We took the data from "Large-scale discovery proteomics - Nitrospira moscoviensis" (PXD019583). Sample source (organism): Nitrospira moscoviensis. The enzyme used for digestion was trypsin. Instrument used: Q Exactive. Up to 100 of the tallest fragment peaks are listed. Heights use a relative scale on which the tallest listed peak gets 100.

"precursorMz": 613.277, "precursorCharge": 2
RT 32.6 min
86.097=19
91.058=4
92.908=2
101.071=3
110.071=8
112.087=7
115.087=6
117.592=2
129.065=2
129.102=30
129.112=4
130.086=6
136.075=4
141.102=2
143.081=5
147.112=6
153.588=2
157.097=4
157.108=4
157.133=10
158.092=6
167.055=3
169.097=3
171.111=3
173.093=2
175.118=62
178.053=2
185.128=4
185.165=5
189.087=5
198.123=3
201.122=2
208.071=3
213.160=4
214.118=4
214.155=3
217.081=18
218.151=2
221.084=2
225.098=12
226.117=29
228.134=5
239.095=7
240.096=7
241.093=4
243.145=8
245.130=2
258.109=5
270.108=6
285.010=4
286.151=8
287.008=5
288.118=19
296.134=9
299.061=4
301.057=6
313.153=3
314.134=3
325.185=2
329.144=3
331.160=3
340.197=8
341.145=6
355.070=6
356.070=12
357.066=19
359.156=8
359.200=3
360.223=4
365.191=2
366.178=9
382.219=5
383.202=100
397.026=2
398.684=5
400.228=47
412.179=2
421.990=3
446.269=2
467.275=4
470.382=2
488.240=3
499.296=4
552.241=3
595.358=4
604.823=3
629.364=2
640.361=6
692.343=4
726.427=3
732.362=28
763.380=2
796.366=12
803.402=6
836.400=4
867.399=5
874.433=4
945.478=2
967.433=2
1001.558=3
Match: TDAAAPFEM(ox)TR - firm, 99%
Chemical formula: C51H80N14O19S | Monoisotopic mass: 1224.5445 Da | Source protein: Light-independent protochlorophyllide reductase subunit B-like C-terminal domain-containing protein (NITMOv2_0340, A0A0K2G743) | Residues: 61-71 | Protein's organism: Nitrospira moscoviensis | Measured neutral mass: 1224.539 Da | Order not shown by the fragments: T1-D2, P6-F7, E8-T10
Peak assignments: R-NH3 immonium 112.09 | R immonium 129.11 | y1-H2O 157.11 | y1-NH3 158.09 | y1 175.12 | a2 189.09 | int. AAA 214.12 | b2 217.08 | int. DAA 258.11 | b3-H2O 270.11 | b3 288.12 | int. DAAA 329.14 | a4 331.16 | b4-H2O 341.15 | b4 359.16 | y3-CH4SO 359.20 | y6++ 398.68 | b5-H2O 412.18 | y4 552.24 | y6-CH4SO 732.36 | y6 796.37 | y7-CH4SO 803.40 | y7 867.40 | y8-CH4SO 874.43 | y9-CH4SO 945.48